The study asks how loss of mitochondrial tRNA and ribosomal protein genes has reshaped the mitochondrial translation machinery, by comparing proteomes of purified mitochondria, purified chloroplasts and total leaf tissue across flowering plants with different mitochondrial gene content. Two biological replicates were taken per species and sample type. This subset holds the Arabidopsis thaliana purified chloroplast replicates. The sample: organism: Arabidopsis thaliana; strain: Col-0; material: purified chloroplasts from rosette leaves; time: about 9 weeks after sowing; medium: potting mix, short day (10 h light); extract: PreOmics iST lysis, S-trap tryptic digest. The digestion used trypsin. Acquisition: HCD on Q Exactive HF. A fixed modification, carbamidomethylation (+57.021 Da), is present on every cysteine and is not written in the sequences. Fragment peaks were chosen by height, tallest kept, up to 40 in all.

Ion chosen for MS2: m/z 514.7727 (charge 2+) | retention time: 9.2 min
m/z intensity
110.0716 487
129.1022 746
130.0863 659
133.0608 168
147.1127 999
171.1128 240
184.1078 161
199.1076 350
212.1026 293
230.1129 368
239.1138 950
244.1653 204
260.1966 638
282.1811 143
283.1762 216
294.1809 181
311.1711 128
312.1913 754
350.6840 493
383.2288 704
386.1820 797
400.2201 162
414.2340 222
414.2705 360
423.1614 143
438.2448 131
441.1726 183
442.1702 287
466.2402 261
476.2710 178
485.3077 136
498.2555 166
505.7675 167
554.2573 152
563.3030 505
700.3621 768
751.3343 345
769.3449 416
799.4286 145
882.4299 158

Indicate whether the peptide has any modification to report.
No.

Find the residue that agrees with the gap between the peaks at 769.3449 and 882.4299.
Delta = 113.0850; match: leucine or isoleucine (L/I) (residue mass 113.0841).

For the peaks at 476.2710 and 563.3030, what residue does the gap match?
The spacing comes out at 87.0320. That corresponds to serine (S), residue mass 87.0320.

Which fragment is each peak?
110.0716 = imm H, 129.1022 = y1-H2O, 130.0863 = y1-NH3, 147.1127 = y1, 212.1026 = b3-H2O, 230.1129 = b3, 260.1966 = y2, 311.1711 = b4-H2O, 350.6840 = y6²⁺, 400.2201 = y7²⁺, 438.2448 = a5, 441.1726 = HSSE internal, 466.2402 = b5, 476.2710 = y4, 505.7675 = precursor-H2O²⁺, 563.3030 = y5, 700.3621 = y6, 751.3343 = b8-H2O, 769.3449 = b8, 799.4286 = y7, 882.4299 = b9

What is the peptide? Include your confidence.
AGTVHSSELK, confident, 99%

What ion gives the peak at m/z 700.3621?
That's y6 at m/z 700.3621, in other words the last 6 residues (HSSELK), charge 1+.

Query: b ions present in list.
b3, b5, b8 and b9.

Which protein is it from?
G-patch domain-containing protein (Q9FNN4, Arabidopsis thaliana), residues 271 to 280; number of other genes with the same peptide: 1.

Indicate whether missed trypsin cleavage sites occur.
None were missed.